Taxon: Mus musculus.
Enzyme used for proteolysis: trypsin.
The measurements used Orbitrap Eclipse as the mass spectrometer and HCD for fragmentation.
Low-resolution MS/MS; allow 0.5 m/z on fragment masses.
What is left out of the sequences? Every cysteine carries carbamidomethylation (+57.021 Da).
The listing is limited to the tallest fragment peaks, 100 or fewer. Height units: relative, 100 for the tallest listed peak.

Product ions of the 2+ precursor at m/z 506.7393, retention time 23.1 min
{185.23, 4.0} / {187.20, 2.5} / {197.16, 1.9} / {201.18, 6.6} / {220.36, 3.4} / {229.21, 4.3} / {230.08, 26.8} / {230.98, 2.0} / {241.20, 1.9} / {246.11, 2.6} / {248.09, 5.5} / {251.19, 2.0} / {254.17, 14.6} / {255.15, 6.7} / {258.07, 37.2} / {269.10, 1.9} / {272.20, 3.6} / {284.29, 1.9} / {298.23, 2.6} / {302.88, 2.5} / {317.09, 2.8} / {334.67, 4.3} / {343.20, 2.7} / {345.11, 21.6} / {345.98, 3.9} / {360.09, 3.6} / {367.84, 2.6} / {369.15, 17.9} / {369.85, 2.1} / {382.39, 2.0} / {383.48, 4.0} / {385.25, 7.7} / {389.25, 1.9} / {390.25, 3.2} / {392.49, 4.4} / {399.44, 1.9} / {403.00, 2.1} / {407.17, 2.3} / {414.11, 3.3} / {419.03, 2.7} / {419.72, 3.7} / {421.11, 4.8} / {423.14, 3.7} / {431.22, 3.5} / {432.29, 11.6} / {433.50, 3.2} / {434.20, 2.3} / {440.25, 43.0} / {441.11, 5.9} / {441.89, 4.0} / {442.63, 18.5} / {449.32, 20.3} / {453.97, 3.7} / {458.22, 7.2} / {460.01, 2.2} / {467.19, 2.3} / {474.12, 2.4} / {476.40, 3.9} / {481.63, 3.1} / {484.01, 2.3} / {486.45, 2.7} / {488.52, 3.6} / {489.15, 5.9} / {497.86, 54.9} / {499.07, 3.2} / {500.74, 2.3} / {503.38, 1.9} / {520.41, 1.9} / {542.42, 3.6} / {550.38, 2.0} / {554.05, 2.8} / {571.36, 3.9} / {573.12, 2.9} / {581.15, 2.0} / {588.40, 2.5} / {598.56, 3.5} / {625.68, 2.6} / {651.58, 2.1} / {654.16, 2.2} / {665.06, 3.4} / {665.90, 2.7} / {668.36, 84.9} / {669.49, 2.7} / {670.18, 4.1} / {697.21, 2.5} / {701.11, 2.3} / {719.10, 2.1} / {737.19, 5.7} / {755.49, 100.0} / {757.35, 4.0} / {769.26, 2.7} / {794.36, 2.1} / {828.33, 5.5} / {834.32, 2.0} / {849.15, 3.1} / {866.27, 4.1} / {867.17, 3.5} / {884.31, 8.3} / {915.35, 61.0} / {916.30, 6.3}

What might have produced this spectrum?
PCSPMPAPR
How sure: very strong

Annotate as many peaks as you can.
a2 (230.08), y2-H2O (254.17), b2 (258.07), y2 (272.20), a3 (317.09), y3 (343.20), b3 (345.11), y7-H2O^2+ (369.15), y4 (440.25), y4 iso1 (441.11), y8-H2O^2+ (449.32), prec-H2O^2+ (497.86), y5 (571.36), b5 (573.12), y6 (668.36), y6 iso1 (669.49), b6 (670.18), y7 (755.49), y8 (915.35), y8 iso1 (916.30)

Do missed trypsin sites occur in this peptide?
No site was missed.

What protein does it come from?
Anillin (Anln, Q8K298), residues 94 to 102.

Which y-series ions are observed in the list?
y2, y3, y4, y5, y6, y7 and y8.